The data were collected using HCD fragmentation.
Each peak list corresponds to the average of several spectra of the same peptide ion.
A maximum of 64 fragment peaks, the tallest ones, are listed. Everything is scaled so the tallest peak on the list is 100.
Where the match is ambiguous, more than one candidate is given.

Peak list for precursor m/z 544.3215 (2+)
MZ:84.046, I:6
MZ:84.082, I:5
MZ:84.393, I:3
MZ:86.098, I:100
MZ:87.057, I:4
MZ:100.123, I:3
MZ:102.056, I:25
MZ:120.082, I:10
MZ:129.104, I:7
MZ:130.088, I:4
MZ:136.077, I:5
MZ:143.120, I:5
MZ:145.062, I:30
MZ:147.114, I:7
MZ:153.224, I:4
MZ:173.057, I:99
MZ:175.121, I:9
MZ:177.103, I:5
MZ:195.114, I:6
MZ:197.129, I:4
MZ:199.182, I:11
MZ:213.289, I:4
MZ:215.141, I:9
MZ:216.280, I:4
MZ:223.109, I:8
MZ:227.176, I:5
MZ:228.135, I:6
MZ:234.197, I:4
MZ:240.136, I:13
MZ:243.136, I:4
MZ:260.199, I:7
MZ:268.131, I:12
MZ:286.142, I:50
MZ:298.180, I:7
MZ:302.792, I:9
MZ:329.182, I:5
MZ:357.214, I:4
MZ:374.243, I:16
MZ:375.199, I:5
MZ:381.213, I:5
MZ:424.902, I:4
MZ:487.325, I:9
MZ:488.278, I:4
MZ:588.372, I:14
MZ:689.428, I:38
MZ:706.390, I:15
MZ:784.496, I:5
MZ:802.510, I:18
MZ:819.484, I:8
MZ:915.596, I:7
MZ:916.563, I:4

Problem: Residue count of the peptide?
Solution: Residues: 9.

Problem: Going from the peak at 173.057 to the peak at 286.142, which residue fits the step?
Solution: Gap of 113.085 observed, consistent with residue mass 113.084 for leucine or isoleucine (L/I).

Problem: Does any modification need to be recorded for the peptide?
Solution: Yes, the following: carbamylation on the N-terminus.

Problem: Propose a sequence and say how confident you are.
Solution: (carb)-ELLTTLNLK
ID confidence: very strong, 99%

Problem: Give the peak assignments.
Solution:
ion	m/z
y1	147.114
y2	260.199
y3	374.243
y4	487.325
y5	588.372
y6	689.428
y7	802.510
y8	915.596
b1	173.057
b2	286.142
y1-18	129.104
y1-17	130.088
y3-17	357.214
y7-18	784.496
b2-18	268.131
b3-18	381.213
a1	145.062
int. LT-18	197.129
int. LL-28	199.182
int. LT	215.141
int. LL	227.176
int. LN	228.135
int. TLN	329.182
imm. E-18	84.046
imm. K-17	84.082
imm. L/I	86.098
imm. N	87.057
imm. E	102.056